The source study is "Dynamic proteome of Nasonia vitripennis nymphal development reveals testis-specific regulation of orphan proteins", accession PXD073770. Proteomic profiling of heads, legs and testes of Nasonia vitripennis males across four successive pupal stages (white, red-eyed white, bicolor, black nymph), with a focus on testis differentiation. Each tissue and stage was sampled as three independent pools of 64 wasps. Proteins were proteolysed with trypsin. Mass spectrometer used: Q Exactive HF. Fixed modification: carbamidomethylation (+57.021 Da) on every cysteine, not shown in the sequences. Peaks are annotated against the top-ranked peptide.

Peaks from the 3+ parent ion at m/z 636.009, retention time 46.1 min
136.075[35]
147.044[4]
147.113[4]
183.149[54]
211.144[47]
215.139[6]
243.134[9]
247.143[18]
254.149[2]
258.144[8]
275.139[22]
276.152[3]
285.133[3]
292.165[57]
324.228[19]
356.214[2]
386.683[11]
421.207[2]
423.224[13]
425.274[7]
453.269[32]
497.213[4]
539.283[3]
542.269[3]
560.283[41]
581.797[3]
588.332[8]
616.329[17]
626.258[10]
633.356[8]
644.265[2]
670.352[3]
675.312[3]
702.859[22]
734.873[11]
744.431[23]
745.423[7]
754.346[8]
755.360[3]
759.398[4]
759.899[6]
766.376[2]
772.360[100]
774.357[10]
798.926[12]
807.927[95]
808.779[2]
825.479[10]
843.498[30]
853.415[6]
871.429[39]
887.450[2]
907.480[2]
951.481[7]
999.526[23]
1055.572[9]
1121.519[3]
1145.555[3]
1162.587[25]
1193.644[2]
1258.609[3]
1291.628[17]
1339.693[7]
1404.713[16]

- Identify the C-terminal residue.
  Lysine, written K.

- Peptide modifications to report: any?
  None.

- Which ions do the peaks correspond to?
  - y1, 147.113
- y2, 276.152
- y3, 423.224
- y4, 560.283
- y5, 675.312
- y6, 772.360
- y6^2, 386.683
- y7, 871.429
- y8, 999.526
- y9, 1162.587
- y9^2, 581.797
- y10, 1291.628
- y11, 1404.713
- y11^2, 702.859
- y12^2, 759.398
- y13^2, 807.927
- b2, 292.165
- b6, 744.431
- y2-H2O, 258.144
- y4-H2O, 542.269
- y6-H2O, 754.346
- y7-H2O, 853.415
- y9-NH3, 1145.555
- y13-H2O^2, 798.926
- b2-NH3, 275.139
- internal-PI-CO, 183.149
- internal-PI, 211.144
- internal-LE-CO, 215.139
- internal-LE, 243.134
- internal-HF, 285.133
- internal-PIL, 324.228
- internal-EYK, 421.207
- internal-PILE, 453.269
- internal-PDHF, 497.213
- internal-PILEY, 616.329
- internal-PDHFE, 626.258
- imm(Y), 136.075
- y12^2 13C, 759.899

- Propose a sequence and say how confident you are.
  - YKPILEYKVPDHFEK (0.99)